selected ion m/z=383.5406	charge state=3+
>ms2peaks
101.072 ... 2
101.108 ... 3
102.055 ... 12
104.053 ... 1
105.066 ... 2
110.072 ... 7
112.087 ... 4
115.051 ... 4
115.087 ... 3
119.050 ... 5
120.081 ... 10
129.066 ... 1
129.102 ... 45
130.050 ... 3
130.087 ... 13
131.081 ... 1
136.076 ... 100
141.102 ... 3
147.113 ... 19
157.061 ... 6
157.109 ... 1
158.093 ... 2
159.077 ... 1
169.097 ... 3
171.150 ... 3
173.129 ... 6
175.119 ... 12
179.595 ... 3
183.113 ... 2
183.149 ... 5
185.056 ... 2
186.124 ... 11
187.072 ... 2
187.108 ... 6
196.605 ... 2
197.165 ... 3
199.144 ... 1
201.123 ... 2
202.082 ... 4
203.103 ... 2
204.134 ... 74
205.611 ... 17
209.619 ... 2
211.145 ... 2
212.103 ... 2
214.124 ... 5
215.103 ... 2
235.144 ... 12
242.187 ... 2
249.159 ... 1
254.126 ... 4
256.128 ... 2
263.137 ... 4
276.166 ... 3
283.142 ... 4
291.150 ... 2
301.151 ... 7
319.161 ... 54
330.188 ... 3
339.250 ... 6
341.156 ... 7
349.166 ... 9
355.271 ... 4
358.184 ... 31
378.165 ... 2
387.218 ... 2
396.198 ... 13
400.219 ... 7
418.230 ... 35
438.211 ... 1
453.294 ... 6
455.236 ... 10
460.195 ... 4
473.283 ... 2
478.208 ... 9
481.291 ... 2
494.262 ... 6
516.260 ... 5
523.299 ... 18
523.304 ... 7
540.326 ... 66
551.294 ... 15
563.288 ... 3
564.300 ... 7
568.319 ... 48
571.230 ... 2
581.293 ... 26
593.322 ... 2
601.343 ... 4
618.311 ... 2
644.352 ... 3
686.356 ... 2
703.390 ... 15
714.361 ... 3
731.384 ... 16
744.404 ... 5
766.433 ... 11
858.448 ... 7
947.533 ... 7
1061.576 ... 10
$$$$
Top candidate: SNRPIYVDGK (confident, 99%)
Mods: none
Elemental formula: C50H81N15O16
Precursor mass error: +1.2 ppm
Matched intensity: 71%
Backbone bonds with an ion: 9 of 9
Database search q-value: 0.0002
Stretches of unproven order: none
Fragment matches: 101.108 is Imm-K, 112.087 is Imm-R-NH3, 129.102 is y1-H2O, 130.087 is y1-NH3, 136.076 is Imm-Y, 147.113 is y1, 179.595 is b3++, 183.149 is internal PI-CO, 185.056 is b2-NH3, 186.124 is y2-H2O, 187.108 is y2-NH3, 202.082 is b2, 204.134 is y2, 209.619 is y4++, 211.145 is internal PI, 215.103 is internal VD, 235.144 is internal YV-CO, 263.137 is internal YV, 291.150 is y5++, 301.151 is y3-H2O, 319.161 is y3, 330.188 is a3, 341.156 is b3-NH3, 358.184 is b3, 378.165 is internal YVD, 400.219 is y4-H2O, 418.230 is y4, 438.211 is b4-NH3, 455.236 is b4, 481.291 is internal NRPI, 540.326 is a5, 551.294 is b5-NH3, 563.288 is y5-H2O, 568.319 is b5, 581.293 is y5, 703.390 is a6, 714.361 is b6-NH3, 731.384 is b6, 947.533 is y8, 1061.576 is y9

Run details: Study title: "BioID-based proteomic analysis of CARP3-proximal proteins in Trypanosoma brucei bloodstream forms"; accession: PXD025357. Source organism: Trypanosoma brucei. Sample details: material: cells; time: bloodstream form. For digestion, trypsin was used. Acquisition was done on Q Exactive. Fragments with a clear isotope pattern were recalculated as singly charged ions.